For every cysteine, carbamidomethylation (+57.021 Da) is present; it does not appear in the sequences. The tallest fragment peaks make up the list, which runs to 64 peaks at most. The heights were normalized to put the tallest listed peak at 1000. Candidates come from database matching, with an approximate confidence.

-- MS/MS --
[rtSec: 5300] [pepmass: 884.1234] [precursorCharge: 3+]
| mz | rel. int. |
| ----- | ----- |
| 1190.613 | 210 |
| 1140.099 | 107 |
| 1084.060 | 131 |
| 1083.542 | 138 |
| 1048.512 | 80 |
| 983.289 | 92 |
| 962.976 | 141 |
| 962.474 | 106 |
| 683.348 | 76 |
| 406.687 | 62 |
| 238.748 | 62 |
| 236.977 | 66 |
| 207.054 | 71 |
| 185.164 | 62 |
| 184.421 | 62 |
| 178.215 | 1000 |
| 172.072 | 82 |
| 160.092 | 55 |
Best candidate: GNVTLK[+114.0429]ELNARPMEVFMCSVLK - uncertain, 60% or other - uncertain, 40%
Observed mass: 2649.348 Da
Peak identities:
172.07 b(2)
962.47 y(16)^2+
962.98 y(16)^2+ isotope
1083.54 y(17)^2+
1140.10 y(18)^2+
1190.61 y(19)^2+

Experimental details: Sample species: Homo sapiens. Recorded for this sample: strain: HEK293T; material: cells; genotype: mysterin RING finger mutant (H4014N) overexpression; extract: K-ε-GG ubiquitin remnant peptide enrichment. Proteolytic enzyme: trypsin. Mass spectrometer Orbitrap Fusion Lumos, fragmentation HCD.